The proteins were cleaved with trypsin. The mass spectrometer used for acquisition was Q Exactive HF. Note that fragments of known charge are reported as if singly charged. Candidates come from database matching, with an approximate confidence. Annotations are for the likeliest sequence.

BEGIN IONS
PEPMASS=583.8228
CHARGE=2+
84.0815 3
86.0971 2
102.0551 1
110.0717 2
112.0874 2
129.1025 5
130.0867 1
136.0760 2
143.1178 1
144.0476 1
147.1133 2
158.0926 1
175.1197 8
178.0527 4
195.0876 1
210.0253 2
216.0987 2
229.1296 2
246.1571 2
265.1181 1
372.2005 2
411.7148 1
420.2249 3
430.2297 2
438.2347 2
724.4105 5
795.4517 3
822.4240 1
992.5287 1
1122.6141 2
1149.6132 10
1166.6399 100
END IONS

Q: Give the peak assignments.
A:
175.12	y1 +R
246.16	y2 +A
724.41	y7
795.45	y8 +A
216.10	b2 +NT
372.20	b3 +R
822.42	b8
411.71	b8++
992.53	b10 +VA
158.09	y1-NH3
229.13	y2-NH3
1166.64	p
112.09	immonium R-NH3

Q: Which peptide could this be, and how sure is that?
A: NTRAPPNAVAR
Confidence: very high

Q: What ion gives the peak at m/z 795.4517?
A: Peak at m/z 795.4517, assigned y8: the last 8 residues (APPNAVAR), charge 1+.